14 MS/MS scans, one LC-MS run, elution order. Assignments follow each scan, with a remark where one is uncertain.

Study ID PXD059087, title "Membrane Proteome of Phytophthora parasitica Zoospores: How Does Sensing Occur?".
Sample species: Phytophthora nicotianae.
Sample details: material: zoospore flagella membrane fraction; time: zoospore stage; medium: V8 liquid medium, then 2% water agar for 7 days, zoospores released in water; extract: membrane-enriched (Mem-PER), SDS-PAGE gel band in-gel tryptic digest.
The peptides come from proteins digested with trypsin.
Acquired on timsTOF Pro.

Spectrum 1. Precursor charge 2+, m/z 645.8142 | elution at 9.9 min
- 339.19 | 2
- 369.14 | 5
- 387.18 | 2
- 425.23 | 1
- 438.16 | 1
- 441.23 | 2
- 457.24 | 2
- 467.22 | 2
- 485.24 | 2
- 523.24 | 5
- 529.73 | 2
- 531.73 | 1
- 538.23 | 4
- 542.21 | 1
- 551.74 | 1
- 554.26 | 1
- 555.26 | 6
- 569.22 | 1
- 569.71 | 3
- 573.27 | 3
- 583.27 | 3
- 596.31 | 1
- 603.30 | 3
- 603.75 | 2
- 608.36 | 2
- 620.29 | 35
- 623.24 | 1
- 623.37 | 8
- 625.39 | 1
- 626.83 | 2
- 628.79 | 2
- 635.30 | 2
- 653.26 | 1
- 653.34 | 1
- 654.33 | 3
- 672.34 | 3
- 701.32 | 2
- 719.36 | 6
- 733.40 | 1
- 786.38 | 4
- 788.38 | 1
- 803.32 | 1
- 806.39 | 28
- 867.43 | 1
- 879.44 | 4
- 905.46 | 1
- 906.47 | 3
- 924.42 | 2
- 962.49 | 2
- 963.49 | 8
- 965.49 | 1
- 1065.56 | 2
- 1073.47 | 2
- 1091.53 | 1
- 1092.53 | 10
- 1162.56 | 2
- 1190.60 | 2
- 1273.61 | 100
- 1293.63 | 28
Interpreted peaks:
- y5, 523.24
- y6, 620.29
- y7, 719.36
- y8, 806.39
- y9, 905.46
- y10, 962.49
- y11, 1091.53
- y12, 1162.56
- b5, 485.24
- y8-H2O, 788.38
- y12-NH3++, 573.27
- b4-NH3, 369.14
- b5-H2O, 467.22
- b6-H2O, 554.26
- a5, 457.24
Interpretation: QAEGVSVPSSDSK
Reliability: 99%
Chemical formula: C52H87N15O23
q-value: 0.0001

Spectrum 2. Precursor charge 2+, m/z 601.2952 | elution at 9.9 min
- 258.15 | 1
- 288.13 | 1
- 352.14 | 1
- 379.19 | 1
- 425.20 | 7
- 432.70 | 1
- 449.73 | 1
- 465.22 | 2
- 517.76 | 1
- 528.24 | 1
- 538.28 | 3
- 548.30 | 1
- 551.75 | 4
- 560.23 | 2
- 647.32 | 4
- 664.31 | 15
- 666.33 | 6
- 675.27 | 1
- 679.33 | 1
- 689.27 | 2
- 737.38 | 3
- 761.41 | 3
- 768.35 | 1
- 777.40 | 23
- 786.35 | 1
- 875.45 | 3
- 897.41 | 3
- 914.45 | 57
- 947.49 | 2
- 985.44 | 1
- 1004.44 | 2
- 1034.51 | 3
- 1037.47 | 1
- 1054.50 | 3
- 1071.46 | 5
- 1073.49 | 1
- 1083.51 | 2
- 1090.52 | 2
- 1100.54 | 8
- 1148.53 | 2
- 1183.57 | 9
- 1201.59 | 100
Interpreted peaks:
- y4, 465.22
- y6, 664.31
- y7, 777.40
- y8, 914.45
- y9, 1100.54
- b2, 288.13
- b3, 425.20
- b4, 538.28
- b5, 666.33
- b6, 737.38
- b7, 897.41
- b9++, 528.24
- y9-NH3, 1083.51
- b9-H2O, 1037.47
- precursor, 1201.59
Interpretation: TWHIQAC[+57.0215]SAK
Reliability: 99%
Chemical formula: C52H80N16O15S
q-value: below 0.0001
From protein: ADP-ribosylation factor-like protein 3 (AM587_10001320, W2M668)
Protein's organism: Phytophthora nicotianae

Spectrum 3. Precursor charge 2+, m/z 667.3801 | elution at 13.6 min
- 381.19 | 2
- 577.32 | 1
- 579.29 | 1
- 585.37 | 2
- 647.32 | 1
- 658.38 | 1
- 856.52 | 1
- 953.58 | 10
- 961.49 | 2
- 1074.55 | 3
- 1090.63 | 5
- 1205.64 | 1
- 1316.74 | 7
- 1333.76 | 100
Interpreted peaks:
- y5, 585.37
- y8, 856.52
- y9, 953.58
- y10, 1090.63
- y11, 1205.64
- b3, 381.19
- b5, 577.32
- b9, 961.49
- b10, 1074.55
- precursor-H2O++, 658.38
- precursor, 1333.76
Interpretation: KDHPVATPDILK
Reliability: 99%
Chemical formula: C60H100N16O18
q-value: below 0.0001

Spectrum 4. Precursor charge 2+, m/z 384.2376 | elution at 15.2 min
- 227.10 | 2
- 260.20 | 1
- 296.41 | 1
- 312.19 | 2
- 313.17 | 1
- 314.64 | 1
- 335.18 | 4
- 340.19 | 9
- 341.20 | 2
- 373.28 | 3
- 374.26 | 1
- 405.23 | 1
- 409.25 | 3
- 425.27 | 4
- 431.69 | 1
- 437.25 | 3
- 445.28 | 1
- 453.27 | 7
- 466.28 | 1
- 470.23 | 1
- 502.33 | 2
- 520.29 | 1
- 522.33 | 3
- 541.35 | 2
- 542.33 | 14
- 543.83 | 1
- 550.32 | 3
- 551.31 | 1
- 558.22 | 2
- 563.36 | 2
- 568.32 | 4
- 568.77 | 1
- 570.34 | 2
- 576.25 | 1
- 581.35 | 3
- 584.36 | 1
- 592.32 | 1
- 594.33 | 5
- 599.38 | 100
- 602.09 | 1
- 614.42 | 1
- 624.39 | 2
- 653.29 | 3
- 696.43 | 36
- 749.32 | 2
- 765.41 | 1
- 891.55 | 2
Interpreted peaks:
- y2, 260.20
- y3, 373.28
- y4, 502.33
- y5, 599.38
- y6, 696.43
- int. PE, 227.10
- int. PEL, 340.19
- int. PELL, 453.27
- int. PPELL, 550.32
Interpretation: APPELLK
Reliability: 95%
Chemical formula: C36H62N8O10
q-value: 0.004

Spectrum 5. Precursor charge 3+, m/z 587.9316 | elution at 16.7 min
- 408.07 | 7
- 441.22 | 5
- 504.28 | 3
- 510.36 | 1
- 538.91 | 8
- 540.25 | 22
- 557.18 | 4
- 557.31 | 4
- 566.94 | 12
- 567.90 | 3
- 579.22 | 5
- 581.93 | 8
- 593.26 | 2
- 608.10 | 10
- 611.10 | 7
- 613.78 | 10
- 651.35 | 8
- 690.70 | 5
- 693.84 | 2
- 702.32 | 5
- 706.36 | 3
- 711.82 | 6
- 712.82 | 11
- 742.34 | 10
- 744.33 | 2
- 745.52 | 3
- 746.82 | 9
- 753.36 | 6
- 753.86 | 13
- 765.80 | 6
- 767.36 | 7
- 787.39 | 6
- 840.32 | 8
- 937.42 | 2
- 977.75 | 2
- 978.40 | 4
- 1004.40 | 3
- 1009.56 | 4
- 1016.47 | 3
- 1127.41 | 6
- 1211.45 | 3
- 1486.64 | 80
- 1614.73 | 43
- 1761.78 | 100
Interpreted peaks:
- y4, 504.28
- y5, 651.35
- y9++, 540.25
- y13, 1614.73
- y13+++, 538.91
- b12, 1486.64
- precursor-H2O+++, 581.93
Interpretation: FKDEYGSM[+15.9949]HFLDTR
Reliability: 75%

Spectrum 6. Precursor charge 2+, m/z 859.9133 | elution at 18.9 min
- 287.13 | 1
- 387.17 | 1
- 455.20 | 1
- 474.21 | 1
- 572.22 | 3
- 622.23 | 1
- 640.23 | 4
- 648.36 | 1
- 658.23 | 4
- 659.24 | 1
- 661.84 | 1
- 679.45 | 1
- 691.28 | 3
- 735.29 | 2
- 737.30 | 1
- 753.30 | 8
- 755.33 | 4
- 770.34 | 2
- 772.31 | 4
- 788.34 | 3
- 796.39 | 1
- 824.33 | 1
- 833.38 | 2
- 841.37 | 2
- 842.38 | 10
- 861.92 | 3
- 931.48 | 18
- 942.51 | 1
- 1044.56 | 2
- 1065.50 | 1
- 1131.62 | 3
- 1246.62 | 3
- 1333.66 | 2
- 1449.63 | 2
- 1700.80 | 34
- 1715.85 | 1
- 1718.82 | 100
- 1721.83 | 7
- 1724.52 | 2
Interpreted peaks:
- y6, 648.36
- y9, 931.48
- y10, 1044.56
- y12, 1246.62
- y13, 1333.66
- b7, 788.34
- b6-NH3, 658.23
- b7-H2O, 770.34
- b8-H2O, 841.37
- precursor, 1718.82
Interpretation: QQESDSIAPDAELTSK
Reliability: 90%
Chemical formula: C70H115N19O31
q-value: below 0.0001

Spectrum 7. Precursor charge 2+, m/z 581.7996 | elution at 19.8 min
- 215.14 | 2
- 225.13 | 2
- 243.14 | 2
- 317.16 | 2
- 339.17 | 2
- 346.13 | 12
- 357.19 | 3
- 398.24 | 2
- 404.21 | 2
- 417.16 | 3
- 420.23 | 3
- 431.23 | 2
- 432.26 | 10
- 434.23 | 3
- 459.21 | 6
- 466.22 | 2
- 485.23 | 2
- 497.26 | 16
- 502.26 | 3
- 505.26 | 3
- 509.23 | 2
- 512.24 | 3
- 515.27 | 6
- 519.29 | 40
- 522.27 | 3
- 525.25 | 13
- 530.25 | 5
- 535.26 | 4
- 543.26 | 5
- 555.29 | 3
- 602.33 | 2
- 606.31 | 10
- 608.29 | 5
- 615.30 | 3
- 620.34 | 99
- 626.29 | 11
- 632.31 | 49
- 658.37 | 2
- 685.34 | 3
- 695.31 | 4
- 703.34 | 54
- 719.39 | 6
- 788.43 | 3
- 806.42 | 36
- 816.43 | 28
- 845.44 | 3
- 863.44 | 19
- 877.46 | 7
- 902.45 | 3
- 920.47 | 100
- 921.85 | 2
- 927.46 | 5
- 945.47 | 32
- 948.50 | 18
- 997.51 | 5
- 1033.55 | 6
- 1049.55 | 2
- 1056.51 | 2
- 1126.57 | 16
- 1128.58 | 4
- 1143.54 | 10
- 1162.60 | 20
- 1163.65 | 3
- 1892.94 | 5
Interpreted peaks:
- y4, 432.26
- y5, 519.29
- y6, 620.34
- y7, 806.42
- y8, 863.44
- y9, 920.47
- y10, 1033.55
- b2, 243.14
- b5, 543.26
- y6-H2O, 602.33
- b2-H2O, 225.13
- b4-H2O, 339.17
- b5-H2O, 525.25
- b6-H2O, 626.29
- a5, 515.27
- precursor, 1162.60
Interpretation: ELGGWTSGTVR
Reliability: 99%
Chemical formula: C50H79N15O17
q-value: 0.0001
Probable co-eluting peptide: SEELAPDSWK/2 at m/z 581.28, with b3 346.13, b4 459.21, b5 530.25, y5 632.31, y6 703.34, y7 816.43, y8 945.47

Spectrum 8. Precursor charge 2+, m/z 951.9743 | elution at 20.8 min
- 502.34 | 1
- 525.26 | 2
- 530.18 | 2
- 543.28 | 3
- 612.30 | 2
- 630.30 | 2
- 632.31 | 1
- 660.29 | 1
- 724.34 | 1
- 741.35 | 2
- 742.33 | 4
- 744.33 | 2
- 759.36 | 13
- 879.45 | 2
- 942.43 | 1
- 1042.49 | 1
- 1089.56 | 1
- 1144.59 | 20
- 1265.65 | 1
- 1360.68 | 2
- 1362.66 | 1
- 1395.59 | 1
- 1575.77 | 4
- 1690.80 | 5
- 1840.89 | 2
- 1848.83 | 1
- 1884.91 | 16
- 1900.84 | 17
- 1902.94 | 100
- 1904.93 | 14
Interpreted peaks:
- y10, 1144.59
- y12, 1360.68
- y14, 1575.77
- y15, 1690.80
- b5, 543.28
- b6, 630.30
- b7, 759.36
- b5-H2O, 525.26
- b6-H2O, 612.30
- b7-H2O, 741.35
- b7-NH3, 742.33
- precursor, 1902.94
Interpretation: VIDNTSEPSDNTQELIK
Reliability: 90%
Chemical formula: C79H131N21O33
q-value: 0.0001

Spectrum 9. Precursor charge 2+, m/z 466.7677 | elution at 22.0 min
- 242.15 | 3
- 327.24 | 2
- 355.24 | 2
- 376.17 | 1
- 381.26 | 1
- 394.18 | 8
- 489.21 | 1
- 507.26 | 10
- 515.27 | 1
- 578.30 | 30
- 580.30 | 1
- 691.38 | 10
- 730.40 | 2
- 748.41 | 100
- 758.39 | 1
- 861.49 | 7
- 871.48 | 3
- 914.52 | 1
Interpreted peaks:
- y3, 394.18
- y4, 507.26
- y5, 578.30
- y6, 691.38
- y7, 748.41
- y8, 861.49
- b3, 242.15
- b4, 355.24
- y3-H2O, 376.17
- y7-H2O, 730.40
- a4, 327.24
Interpretation: ALGLALC[+57.0215]SK
Reliability: 99%
Chemical formula: C40H73N11O12S
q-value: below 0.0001

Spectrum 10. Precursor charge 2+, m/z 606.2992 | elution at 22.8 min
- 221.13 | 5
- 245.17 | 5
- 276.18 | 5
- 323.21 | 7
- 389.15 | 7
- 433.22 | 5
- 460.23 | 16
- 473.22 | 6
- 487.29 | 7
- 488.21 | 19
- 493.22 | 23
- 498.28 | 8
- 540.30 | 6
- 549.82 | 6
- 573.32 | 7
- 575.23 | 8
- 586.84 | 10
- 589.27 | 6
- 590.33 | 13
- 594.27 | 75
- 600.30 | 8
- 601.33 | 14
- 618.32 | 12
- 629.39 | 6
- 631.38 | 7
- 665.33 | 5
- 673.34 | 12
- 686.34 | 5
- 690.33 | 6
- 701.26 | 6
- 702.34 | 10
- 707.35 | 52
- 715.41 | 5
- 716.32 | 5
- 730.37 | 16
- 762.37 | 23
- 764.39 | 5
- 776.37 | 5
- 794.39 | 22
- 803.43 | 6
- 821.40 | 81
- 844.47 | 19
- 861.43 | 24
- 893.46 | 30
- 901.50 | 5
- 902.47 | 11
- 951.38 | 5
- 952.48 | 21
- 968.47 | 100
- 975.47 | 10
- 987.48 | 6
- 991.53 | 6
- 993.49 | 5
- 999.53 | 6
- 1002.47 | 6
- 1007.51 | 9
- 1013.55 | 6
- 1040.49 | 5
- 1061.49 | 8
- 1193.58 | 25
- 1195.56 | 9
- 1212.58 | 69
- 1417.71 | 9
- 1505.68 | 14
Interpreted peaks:
- y4, 493.22
- y5, 594.27
- y6, 707.35
- y7, 821.40
- y8, 968.47
- b6, 618.32
- y6-NH3, 690.33
- b5-NH3, 488.21
- b7-NH3, 702.34
- a6, 590.33
Interpretation: SGVFNLTC[+57.0215]GTR
Reliability: 99%
Chemical formula: C50H82N16O17S
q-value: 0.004

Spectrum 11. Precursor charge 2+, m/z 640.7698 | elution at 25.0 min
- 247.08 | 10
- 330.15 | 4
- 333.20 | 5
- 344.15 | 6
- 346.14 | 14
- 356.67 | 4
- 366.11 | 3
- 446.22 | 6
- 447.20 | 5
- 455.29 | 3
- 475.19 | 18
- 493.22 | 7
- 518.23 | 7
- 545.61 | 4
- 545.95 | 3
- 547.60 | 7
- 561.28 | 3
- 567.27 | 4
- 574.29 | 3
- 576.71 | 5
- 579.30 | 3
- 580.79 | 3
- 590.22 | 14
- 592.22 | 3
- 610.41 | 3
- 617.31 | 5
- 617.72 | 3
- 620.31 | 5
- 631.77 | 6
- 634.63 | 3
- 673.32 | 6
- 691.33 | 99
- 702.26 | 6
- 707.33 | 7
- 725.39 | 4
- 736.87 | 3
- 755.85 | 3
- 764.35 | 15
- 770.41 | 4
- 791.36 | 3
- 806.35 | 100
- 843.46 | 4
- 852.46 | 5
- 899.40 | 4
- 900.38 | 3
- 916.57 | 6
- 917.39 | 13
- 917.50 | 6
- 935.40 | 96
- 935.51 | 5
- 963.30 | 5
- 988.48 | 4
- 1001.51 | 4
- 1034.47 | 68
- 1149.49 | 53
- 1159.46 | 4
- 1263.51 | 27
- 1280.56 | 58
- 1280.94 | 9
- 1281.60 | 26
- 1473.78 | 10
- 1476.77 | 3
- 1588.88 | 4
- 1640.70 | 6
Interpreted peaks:
- y2, 333.20
- y3, 493.22
- y5, 691.33
- y6, 806.35
- y7, 935.40
- y8, 1034.47
- y9, 1149.49
- b2, 247.08
- b3, 346.14
- b4, 475.19
- b5, 590.22
- y5-H2O, 673.32
- y7-H2O, 917.39
- a4, 447.20
- int. DVE, 344.15
Interpretation: MDVEDPTC[+57.0215]WK
Reliability: 99%
Chemical formula: C54H81N13O19S2
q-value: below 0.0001

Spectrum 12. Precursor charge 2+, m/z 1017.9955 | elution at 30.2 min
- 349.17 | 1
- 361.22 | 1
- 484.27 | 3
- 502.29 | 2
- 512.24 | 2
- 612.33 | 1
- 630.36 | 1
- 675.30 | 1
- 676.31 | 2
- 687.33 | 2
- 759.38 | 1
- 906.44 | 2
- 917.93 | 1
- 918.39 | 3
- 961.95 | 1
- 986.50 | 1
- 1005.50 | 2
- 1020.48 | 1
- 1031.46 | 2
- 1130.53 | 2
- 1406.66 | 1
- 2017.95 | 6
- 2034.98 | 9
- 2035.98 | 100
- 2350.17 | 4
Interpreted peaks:
- y3, 349.17
- y4, 512.24
- y5, 675.30
- y7, 918.39
- y8, 1031.46
- y9, 1130.53
- y15++, 917.93
- b5, 502.29
- b6, 630.36
- b5-H2O, 484.27
- b6-H2O, 612.33
- b9-H2O, 986.50
- precursor, 2034.98
Interpretation: LSSTLQQM[+15.9949]VLDQYYSDK
Reliability: 90%
Chemical formula: C88H139N21O32S
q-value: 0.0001

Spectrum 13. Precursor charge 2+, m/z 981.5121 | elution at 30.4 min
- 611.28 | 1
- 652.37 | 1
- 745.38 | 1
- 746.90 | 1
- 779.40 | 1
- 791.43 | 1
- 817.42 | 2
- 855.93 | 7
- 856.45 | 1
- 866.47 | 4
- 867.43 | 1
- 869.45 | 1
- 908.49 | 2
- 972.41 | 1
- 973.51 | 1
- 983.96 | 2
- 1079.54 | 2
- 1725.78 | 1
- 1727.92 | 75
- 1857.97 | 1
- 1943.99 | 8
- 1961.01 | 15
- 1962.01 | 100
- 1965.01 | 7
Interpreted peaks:
- y6, 779.40
- y9, 1079.54
- y15, 1727.92
- y15-NH3++, 855.93
- precursor, 1962.01
Interpretation: FSPPNNLLVNSQYNNIK
Reliability: 60%

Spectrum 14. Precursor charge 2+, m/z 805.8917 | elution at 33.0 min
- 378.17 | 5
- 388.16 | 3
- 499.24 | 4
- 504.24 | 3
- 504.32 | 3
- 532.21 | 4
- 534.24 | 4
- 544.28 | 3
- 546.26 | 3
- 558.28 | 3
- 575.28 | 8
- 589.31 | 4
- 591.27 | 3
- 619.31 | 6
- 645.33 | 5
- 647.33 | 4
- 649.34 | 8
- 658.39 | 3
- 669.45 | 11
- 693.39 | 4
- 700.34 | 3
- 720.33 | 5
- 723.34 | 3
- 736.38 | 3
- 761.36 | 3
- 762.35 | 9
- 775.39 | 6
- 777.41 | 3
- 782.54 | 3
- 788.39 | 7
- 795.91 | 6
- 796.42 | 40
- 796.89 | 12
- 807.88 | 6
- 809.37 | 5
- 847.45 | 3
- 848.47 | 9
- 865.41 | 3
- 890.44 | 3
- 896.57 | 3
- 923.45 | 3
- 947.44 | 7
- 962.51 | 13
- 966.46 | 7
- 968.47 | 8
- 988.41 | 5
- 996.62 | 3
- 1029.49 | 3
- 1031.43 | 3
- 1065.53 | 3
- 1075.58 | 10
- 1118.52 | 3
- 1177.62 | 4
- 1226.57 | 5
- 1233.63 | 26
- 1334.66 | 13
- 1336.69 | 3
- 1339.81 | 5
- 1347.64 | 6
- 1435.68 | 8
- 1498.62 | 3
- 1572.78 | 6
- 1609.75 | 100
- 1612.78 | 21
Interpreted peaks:
- y8, 966.46
- y9, 1065.53
- y11, 1233.63
- y12, 1334.66
- b3, 378.17
- b5, 546.26
- b6, 645.33
- precursor-H2O++, 796.89
Interpretation: FETPAVLEFEDGTR
Reliability: 90%
Chemical formula: C72H107N17O25
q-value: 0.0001